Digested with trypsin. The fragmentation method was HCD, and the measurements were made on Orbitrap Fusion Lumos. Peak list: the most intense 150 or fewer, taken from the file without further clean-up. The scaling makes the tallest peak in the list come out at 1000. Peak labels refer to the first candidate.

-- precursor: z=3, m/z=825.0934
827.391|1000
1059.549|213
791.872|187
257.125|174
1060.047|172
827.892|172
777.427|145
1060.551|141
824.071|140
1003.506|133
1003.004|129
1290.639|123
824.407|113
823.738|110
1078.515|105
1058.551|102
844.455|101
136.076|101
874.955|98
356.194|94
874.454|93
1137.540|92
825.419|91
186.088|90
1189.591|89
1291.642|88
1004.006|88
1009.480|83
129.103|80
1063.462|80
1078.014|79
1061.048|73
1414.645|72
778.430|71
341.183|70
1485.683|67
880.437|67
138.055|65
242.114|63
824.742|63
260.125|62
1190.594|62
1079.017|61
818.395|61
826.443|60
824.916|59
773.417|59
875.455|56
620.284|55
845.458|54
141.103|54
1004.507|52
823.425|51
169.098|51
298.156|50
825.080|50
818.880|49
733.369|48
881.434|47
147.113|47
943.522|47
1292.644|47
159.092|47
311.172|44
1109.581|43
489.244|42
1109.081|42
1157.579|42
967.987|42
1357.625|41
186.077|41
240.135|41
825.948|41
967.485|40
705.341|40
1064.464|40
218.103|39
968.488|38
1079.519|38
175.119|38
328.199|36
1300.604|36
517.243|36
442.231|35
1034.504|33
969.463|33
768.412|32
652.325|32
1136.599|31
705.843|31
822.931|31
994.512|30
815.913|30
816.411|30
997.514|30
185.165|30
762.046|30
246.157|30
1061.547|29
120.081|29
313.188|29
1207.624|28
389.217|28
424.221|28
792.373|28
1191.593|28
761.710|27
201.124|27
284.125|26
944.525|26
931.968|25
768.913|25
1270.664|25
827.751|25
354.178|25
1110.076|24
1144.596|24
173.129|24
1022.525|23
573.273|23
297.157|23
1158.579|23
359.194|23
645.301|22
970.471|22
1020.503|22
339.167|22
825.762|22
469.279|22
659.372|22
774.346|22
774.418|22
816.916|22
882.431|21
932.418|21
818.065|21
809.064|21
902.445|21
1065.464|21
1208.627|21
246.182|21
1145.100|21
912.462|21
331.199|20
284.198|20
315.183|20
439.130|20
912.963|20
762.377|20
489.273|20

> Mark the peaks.
1059.549 = y18^2+ | 257.125 = b3 | 1060.047 = y18^2+ M+1 | 1060.551 = y18^2+ M+2 | 1003.506 = y17^2+ M+1 | 1003.004 = y17^2+ | 136.076 = imm. Y | 874.955 = y14^2+ M+1 | 356.194 = b4 | 874.454 = y14^2+ | 186.088 = b2 | 1004.006 = y17^2+ M+2 | 1061.048 = y18^2+ M+3 | 875.455 = y14^2+ M+2 | 1004.507 = y17^2+ M+3 | 823.425 = b9 | 298.156 = y4^2+ | 1109.581 = y19^2+ M+1 | 489.244 = y8-17^2+ | 1109.081 = y19^2+ | 1157.579 = y9 | 967.987 = y16^2+ M+1 | 967.485 = y16^2+ | 968.488 = y16^2+ M+2 | 175.119 = y1 | 328.199 = a4 | 768.412 = y12^2+ | 652.325 = y5 | 994.512 = y8 | 120.081 = imm. F | 284.125 = int ADP | 931.968 = y15^2+ | 768.913 = y12^2+ M+1 | 1270.664 = y10 | 1110.076 = y19^2+ M+2 | 1144.596 = y20^2+ | 1158.579 = y9 M+1 | 339.167 = b4-17 | 469.279 = b5 | 1145.100 = y20^2+ M+1 | 284.198 = int AVI

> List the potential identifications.
ANAVIAADPDHKIYLTQGFIC(+57.02)R
Est. probability: 99%
Runners-up: n/a